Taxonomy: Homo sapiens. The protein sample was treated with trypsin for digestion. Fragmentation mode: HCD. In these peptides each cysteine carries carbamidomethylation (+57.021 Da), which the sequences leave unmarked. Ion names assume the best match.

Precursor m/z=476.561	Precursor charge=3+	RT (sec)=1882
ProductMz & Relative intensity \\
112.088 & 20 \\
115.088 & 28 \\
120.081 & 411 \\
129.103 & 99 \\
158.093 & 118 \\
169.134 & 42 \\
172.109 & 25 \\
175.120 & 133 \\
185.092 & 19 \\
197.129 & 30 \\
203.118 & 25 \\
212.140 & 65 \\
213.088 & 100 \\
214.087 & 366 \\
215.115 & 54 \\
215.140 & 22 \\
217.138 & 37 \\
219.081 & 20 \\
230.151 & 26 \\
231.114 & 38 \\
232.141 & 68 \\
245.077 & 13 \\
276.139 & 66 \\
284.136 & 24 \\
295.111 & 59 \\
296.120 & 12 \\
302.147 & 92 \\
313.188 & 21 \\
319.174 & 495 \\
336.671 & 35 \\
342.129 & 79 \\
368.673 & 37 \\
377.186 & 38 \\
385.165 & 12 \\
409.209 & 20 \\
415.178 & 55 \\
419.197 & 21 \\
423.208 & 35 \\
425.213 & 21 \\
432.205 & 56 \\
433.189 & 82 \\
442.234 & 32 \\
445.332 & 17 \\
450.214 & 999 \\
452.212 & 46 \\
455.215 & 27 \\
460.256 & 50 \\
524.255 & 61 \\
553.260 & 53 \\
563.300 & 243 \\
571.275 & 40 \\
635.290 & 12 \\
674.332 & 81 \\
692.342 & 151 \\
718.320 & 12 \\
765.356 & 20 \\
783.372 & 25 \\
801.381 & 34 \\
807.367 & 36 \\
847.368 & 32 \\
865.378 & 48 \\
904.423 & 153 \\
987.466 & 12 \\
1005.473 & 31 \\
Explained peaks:
175.120 → y_1 +R
232.141 → y_2 +G
319.174 → y_3 +S
450.214 → y_4 +M
563.300 → y_5 +I
692.342 → y_6 +E
807.367 → y_7 +D
904.423 → y_8 +P
1005.473 → y_9 +T
295.111 → b_2 +FM(+15.99)
423.208 → b_3 +K
524.255 → b_4 +T
368.673 → b_6++ +PD
865.378 → b_7 +E
433.189 → b_7++
158.093 → y_1-NH3
215.115 → y_2-NH3
302.147 → y_3-NH3
432.205 → y_4-H2O
674.332 → y_6-H2O
987.466 → y_9-H2O
231.114 → b_2-CH4SO
460.256 → b_4-CH4SO
718.320 → b_6-H2O
801.381 → b_7-CH4SO
847.368 → b_7-H2O
185.092 → internal PD-CO
212.140 → internal KT-H2O
213.088 → internal PD
219.081 → internal MS
230.151 → internal KT
245.077 → internal DE
276.139 → internal M(+15.99)K
342.129 → internal PDE
377.186 → internal M(+15.99)KT
442.234 → internal KTPD
455.215 → internal PDEI
112.088 → immonium R-NH3
120.081 → immonium F
First choice: FM(+15.99)KTPDEIMSGR
Estimated probability: 99%
Alternatives: nothing close
Modified residues: oxidation on M2; Molecular formula: C60H98N16O20S2; Intensity explained: 79%; Bond coverage: 10 of 11; Source protein: Transcription factor ETV6 (ETV6, P41212); Taxon: Homo sapiens; Order taken from the database: F1-M2